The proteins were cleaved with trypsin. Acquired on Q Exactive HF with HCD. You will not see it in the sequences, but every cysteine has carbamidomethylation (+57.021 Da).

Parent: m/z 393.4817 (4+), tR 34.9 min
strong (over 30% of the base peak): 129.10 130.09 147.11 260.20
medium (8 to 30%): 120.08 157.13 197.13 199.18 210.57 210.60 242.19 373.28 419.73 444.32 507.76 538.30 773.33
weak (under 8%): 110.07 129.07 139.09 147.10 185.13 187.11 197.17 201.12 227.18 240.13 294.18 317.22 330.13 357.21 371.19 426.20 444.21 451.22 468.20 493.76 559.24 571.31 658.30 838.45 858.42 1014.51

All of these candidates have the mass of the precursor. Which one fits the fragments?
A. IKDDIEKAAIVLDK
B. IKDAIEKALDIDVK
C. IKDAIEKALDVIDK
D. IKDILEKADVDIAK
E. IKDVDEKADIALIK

Option: E; peptide: IKDVDEKADIALIK.

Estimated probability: 99%
Labelled peaks:
| m/z | ion |
|---|---|
| 147.11 | y1+ |
| 260.20 | y2+ |
| 373.28 | y3+ |
| 444.32 | y4+ |
| 242.19 | b2+ |
| 357.21 | b3+ |
| 571.31 | b5+ |
| 1014.51 | b9+ |
| 507.76 | b9++ |
| 129.10 | y1-H2O+ |
| 130.09 | y1-NH3+ |
| 157.13 | internal IA-CO |
| 185.13 | internal IA |
| 199.18 | internal LI-CO |
| 227.18 | internal LI |
| 330.13 | internal DVD |
| 371.19 | internal ADIA |
| 444.21 | internal DEKA |